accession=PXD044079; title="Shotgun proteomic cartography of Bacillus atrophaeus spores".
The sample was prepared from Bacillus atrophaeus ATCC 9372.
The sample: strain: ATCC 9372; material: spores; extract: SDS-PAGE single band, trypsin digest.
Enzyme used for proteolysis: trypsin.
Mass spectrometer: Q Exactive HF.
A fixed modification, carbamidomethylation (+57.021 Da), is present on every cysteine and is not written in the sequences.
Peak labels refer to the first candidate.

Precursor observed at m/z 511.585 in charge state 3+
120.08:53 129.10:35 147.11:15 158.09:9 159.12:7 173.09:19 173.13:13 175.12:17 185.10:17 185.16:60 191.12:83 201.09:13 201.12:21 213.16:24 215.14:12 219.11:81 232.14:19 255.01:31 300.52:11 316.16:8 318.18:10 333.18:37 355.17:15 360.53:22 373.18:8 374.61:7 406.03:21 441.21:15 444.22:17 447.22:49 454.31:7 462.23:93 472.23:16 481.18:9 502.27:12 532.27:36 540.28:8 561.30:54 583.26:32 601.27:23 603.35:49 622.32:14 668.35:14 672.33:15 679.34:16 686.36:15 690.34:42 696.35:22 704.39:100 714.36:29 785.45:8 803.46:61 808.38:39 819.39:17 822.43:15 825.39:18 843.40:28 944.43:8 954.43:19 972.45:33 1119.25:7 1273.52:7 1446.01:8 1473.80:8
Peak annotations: y1 +R = 175.12, y2 +G = 232.14, y3 +T = 333.18, y4 +E = 462.23, y5 +V = 561.30, y6 +E = 690.34, y7 +E = 819.39, b3 +ESR = 373.18, b5 +PM = 601.27, b6 +L = 714.36, b7 +E = 843.40, b8 +E = 972.45, y1-NH3 = 158.09, y3-NH3 = 316.16, y4-H2O = 444.22, y6-H2O = 672.33, b3-H2O = 355.17, b5-H2O = 583.26, b6-H2O = 696.35, b7-H2O = 825.39, b8-H2O = 954.43, a6 = 686.36, internal SRPM = 472.23
Top hit: ESRPMLEEVETGR
Chance of being right: 0.99
Mods: none
Formula: C62H105N19O24S
Monoisotopic mass: 1531.7301 Da
Share of listed intensity explained: 36%
Backbone bonds with an ion: 9 of 12
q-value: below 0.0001
Neutral mass: 1531.733 Da
Residues whose order the peaks leave open: E1-R3, P4-M5